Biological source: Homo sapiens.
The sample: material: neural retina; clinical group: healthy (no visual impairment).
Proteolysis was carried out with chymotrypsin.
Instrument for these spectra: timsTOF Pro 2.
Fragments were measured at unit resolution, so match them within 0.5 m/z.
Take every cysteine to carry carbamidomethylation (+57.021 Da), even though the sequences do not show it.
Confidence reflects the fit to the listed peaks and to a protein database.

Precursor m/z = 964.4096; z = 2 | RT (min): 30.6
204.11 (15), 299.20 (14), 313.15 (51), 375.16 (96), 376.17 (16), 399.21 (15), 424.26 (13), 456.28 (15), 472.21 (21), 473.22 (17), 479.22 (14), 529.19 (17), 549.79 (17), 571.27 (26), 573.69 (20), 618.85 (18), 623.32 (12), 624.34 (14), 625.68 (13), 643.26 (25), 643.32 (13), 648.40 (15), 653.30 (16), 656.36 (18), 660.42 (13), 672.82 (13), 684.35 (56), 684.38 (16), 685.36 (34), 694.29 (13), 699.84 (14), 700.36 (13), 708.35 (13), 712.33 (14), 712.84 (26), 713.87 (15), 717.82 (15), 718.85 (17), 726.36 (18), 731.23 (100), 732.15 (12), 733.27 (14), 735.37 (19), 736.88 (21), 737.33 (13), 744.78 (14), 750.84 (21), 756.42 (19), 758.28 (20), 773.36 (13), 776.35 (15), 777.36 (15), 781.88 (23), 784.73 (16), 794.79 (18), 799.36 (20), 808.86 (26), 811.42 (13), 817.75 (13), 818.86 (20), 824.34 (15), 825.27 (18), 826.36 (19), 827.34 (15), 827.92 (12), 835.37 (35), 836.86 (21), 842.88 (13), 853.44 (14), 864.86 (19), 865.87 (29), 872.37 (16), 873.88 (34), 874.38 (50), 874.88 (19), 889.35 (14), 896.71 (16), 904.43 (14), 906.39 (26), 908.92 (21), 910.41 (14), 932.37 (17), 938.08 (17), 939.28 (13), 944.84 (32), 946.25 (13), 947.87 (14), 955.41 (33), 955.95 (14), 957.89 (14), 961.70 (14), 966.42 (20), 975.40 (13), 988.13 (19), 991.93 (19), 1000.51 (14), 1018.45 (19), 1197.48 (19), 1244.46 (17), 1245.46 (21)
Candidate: VCDPVLGDKWDGEGSMY, probability 99%
Elemental formula: C83H122N20O29S2
Backbone bonds with an ion: 8 of 16
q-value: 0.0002
Protein match: Pyridoxal kinase (PDXK, O00764)
Position in protein: 111-127
Protein's organism: Homo sapiens
Identified fragments: y(2) = 313.15, b(3) = 375.16, b(3) 13C = 376.17, b(4) = 472.21, b(5) = 571.27, y(6) = 643.26, a(6) = 656.36, b(6) = 684.35, y(7) = 758.28, b(16) 2+ = 873.88, precursor-H2O 2+ = 955.41, y(11) = 1244.46